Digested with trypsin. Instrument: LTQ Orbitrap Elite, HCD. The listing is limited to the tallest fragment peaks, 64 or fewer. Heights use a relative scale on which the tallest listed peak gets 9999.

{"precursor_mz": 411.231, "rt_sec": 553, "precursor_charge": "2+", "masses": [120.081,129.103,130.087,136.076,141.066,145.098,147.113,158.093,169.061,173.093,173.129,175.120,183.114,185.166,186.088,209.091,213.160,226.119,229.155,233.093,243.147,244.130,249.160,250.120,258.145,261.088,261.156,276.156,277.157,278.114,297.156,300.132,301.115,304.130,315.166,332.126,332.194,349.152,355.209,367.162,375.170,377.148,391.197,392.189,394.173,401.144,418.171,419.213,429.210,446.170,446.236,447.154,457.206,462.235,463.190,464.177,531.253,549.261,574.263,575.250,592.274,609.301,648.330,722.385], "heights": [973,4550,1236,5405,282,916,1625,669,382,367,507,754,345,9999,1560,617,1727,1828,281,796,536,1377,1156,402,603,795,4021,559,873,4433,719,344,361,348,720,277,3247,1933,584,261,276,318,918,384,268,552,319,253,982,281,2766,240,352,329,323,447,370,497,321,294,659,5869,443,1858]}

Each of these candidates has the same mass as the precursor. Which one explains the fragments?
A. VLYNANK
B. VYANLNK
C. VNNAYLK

A: VLYNANK. Match counts for b and y ions: 7 for A, 3 for B and 2 for C.

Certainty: 99%
Ion assignments:
- 147.11: y1+
- 261.16: y2+
- 332.19: y3+
- 446.24: y4+
- 609.30: y5+
- 722.39: y6+
- 213.16: b2+
- 129.10: y1-H2O+
- 130.09: y1-NH3+
- 243.15: y2-H2O+
- 244.13: y2-NH3+
- 315.17: y3-NH3+
- 429.21: y4-NH3+
- 592.27: y5-NH3+
- 185.17: a2+
- 158.09: int. NA-CO
- 186.09: int. NA
- 249.16: int. LY-CO
- 250.12: int. YN-CO
- 277.16: int. LY
- 278.11: int. YN
- 300.13: int. NAN
- 349.15: int. YNA
- 391.20: int. LYN
- 462.24: int. LYNA
- 136.08: imm(Y)